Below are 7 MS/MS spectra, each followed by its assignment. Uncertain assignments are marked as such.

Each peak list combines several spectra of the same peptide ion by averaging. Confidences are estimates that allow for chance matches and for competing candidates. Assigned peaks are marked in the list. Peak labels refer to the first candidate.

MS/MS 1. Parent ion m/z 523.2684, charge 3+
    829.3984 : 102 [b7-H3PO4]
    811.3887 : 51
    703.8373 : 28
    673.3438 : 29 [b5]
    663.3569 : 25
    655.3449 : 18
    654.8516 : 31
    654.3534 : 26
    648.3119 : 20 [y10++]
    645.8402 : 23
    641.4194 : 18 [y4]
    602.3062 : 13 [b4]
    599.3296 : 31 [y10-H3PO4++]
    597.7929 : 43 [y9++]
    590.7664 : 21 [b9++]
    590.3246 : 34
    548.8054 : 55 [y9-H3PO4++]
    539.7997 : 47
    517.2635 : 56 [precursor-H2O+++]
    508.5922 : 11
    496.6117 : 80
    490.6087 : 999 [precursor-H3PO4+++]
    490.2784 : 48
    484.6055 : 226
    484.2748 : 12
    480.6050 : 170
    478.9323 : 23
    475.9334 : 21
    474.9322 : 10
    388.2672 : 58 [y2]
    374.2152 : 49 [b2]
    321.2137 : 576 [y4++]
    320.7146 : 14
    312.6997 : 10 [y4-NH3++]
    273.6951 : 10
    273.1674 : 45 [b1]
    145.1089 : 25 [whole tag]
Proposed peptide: [iTRAQ4plex]-QTPMASS[Phospho]PRPK[iTRAQ4plex]
P(correct): 95%
Other candidates: none
Protein match: Heterochromatin protein 1-binding protein 3 (Hp1bp3, Q3TEA8)

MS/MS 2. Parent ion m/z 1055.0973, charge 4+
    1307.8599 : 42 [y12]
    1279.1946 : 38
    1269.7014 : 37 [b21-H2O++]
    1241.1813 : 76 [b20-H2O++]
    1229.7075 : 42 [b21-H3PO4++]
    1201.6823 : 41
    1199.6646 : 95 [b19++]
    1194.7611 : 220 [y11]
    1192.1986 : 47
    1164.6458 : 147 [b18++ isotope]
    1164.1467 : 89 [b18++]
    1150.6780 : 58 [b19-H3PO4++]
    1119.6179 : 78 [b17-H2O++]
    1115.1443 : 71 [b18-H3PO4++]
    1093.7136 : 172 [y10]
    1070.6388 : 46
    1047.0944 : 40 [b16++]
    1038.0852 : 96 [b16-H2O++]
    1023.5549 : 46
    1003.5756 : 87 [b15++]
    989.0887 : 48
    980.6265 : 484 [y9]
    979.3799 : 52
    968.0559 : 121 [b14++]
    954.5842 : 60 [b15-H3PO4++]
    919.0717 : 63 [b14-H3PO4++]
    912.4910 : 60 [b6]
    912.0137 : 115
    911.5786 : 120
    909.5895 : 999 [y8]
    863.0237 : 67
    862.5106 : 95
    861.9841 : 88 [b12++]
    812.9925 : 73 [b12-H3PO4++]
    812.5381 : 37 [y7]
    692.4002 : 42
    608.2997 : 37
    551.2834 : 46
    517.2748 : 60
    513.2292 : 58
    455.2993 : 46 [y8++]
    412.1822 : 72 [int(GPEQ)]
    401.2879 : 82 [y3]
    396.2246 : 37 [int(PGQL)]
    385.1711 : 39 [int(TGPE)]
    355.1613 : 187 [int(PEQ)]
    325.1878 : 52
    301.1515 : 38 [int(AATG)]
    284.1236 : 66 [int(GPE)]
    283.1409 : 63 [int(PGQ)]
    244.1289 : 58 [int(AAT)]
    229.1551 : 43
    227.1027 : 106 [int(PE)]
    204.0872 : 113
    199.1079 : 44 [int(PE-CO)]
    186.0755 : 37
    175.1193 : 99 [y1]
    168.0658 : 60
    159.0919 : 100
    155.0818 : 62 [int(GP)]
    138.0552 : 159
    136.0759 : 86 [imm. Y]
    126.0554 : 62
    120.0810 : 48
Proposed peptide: [iTRAQ4plex]-TGS[Phospho]LGK[iTRAQ4plex]K[iTRAQ4plex]PEIAQVIASYAATGPEQLTLAPGQLILIR
P(correct): 65%
Other candidates: [iTRAQ4plex]-T[Phospho]GSLGK[iTRAQ4plex]K[iTRAQ4plex]PEIAQVIASYAATGPEQLTLAPGQLILIR [25%]
Protein match: Intersectin-1 (Itsn1, Q9Z0R4)

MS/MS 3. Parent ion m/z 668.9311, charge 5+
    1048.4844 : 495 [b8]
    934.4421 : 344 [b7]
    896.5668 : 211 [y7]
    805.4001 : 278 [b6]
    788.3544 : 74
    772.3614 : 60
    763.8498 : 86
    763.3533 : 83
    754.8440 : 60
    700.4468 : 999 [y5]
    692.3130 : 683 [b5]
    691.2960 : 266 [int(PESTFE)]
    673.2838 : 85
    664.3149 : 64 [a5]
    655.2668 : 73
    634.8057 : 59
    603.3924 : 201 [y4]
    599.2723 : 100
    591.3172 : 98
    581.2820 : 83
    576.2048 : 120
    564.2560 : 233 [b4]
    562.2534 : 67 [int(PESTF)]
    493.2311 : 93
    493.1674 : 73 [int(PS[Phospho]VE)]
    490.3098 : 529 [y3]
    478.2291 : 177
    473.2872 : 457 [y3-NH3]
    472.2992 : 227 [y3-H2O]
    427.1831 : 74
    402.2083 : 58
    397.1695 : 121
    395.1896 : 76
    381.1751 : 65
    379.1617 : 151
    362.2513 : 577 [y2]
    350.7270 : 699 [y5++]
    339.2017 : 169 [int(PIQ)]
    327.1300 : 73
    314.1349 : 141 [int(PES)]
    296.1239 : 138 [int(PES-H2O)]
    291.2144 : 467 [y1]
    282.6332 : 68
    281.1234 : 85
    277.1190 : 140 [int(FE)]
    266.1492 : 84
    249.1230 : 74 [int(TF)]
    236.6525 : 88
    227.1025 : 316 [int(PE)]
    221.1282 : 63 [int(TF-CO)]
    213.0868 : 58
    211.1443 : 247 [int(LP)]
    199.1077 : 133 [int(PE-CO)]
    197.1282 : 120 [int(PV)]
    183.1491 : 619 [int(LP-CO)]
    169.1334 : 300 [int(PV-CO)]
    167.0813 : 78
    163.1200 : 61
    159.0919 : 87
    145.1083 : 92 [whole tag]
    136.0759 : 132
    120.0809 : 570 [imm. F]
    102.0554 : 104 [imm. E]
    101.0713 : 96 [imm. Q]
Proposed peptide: [iTRAQ4plex]-STC[Carbamidomethyl]AQLENPS[Phospho]VETLPESTFEPVPIQAK[iTRAQ4plex]
P(correct): 65%
Other candidates: [iTRAQ4plex]-STC[Carbamidomethyl]AQLENPSVET[Phospho]LPESTFEPVPIQAK[iTRAQ4plex] [15%]; [iTRAQ4plex]-STC[Carbamidomethyl]AQLENPSVETLPES[Phospho]TFEPVPIQAK[iTRAQ4plex] [10%]
Protein match: Angiotensinogen (Agt, P11859)

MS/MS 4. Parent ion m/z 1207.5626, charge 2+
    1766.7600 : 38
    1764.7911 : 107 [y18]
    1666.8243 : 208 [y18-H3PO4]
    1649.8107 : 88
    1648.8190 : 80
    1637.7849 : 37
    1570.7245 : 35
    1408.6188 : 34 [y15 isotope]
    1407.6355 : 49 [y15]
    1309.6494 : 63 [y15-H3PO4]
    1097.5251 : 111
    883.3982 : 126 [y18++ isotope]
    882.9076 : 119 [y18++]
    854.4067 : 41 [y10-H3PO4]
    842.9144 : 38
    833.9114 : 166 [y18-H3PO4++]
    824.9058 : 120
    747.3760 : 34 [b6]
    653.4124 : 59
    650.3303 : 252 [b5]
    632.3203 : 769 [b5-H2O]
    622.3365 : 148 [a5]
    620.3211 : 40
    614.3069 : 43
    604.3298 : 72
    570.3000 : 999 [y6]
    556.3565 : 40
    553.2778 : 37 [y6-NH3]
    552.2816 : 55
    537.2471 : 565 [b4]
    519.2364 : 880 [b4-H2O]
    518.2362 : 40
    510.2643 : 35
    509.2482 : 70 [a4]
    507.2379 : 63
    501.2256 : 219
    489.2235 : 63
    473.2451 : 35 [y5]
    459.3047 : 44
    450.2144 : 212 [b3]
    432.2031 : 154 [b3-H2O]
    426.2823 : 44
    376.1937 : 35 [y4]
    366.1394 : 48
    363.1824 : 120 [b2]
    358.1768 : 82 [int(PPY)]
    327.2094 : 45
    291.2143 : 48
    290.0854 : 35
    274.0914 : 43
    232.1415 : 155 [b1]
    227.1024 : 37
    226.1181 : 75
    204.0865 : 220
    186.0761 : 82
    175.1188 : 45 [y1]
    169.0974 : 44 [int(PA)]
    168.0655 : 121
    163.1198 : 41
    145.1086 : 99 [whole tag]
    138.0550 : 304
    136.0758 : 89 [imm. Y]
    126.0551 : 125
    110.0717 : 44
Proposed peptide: [iTRAQ4plex]-SMSSIPPYPASSLAGSS[Phospho]PPGSGR
P(correct): 85%
Other candidates: [iTRAQ4plex]-SMSSIPPYPASSLAGS[Phospho]SPPGSGR [10%]

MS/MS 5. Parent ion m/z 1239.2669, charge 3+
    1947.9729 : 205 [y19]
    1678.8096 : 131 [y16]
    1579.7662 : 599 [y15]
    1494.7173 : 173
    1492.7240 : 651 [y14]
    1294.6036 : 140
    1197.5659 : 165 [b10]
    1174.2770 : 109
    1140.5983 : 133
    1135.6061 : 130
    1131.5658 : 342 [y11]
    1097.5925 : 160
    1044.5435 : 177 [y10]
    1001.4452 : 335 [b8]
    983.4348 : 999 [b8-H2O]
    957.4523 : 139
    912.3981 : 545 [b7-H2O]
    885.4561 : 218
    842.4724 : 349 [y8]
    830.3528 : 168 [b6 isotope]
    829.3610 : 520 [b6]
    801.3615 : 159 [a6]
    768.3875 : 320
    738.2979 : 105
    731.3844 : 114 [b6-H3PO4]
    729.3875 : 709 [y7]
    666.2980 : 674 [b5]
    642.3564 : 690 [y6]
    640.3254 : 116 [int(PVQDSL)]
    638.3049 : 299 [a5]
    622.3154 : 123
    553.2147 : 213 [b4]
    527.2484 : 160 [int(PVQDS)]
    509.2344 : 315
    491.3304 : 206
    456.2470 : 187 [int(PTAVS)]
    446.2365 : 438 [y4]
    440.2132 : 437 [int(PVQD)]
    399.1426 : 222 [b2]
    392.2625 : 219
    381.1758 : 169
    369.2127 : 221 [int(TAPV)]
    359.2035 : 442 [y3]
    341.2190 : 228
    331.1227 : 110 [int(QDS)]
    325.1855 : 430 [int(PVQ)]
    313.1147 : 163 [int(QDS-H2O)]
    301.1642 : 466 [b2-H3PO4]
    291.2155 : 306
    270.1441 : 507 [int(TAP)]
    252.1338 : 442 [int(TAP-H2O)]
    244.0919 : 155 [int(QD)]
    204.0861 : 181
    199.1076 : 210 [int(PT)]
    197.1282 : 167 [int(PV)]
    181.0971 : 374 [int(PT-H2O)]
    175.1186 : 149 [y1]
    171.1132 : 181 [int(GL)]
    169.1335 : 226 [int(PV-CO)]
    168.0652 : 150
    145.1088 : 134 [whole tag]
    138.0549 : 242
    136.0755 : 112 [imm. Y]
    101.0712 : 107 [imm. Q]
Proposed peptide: [iTRAQ4plex]-SS[Phospho]PGLYTAPVQDSLQPTAVSPTYSSDISPVSPSR
P(correct): 95%
Other candidates: [iTRAQ4plex]-S[Phospho]SPGLYTAPVQDSLQPTAVSPTYSSDISPVSPSR [5%]
Protein match: Synaptopodin (Synpo, Q8CC35)

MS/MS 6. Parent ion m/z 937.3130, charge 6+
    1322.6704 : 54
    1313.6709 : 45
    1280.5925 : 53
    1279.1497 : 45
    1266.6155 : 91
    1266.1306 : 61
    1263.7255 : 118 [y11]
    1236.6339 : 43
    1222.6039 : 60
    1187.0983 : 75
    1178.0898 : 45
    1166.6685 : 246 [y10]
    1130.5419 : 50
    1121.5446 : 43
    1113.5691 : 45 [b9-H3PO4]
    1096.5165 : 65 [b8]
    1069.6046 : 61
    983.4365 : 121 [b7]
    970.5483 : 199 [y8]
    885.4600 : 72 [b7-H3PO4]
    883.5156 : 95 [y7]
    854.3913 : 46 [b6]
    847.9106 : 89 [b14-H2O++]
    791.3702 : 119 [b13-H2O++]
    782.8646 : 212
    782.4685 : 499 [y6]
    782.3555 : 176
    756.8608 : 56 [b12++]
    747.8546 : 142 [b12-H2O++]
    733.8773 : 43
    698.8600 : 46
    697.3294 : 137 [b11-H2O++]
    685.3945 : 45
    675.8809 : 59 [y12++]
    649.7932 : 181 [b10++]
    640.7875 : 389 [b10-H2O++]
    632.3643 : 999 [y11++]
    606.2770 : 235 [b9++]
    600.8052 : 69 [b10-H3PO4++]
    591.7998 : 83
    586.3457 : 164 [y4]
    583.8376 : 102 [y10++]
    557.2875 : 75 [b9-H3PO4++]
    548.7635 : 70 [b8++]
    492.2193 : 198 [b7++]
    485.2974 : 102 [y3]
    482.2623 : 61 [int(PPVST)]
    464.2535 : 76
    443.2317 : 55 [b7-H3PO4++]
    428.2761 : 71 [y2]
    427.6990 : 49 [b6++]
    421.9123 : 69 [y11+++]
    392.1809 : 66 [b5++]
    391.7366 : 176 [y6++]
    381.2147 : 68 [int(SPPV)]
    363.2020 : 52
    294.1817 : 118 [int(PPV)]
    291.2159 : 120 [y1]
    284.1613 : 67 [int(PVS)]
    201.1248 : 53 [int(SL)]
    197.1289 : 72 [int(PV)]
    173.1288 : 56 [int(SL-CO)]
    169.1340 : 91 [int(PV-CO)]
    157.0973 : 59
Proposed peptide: [iTRAQ4plex]-RSS[Phospho]LDAEIDSLTSILADLEC[Carbamidomethyl]SSPYK[iTRAQ4plex]PRPPQGSASSIASPPVSTPVTGHK[iTRAQ4plex]
P(correct): 50%
Other candidates: [iTRAQ4plex]-RS[Phospho]SLDAEIDSLTSILADLEC[Carbamidomethyl]SSPYK[iTRAQ4plex]PRPPQGSASSIASPPVSTPVTGHK[iTRAQ4plex] [40%]
Protein match: Lipoma-preferred partner homolog (Lpp, Q8BFW7)

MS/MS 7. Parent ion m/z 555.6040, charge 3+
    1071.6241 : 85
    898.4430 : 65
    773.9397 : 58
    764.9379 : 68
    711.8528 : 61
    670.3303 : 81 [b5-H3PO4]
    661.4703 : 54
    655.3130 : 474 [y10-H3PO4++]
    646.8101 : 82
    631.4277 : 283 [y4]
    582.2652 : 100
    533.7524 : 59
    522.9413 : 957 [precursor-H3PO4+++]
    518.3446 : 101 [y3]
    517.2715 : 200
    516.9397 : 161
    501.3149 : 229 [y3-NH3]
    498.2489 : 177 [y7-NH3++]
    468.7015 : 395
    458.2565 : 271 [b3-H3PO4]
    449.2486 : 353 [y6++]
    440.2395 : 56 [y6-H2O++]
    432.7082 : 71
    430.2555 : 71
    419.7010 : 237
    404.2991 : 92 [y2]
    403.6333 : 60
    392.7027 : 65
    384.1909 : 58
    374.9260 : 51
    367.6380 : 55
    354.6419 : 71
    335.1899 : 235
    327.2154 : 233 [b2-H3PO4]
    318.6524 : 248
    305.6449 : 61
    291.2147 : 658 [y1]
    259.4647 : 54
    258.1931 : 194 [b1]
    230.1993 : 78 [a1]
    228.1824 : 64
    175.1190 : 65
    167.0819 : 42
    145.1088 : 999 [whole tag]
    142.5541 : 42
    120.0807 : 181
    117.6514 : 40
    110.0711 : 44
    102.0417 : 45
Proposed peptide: [iTRAQ4plex]-IS[Phospho]MPDVS[Phospho]LNLK[iTRAQ4plex]
P(correct): 99%
Other candidates: none

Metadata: Derived from Mus musculus. Fragmented by HCD.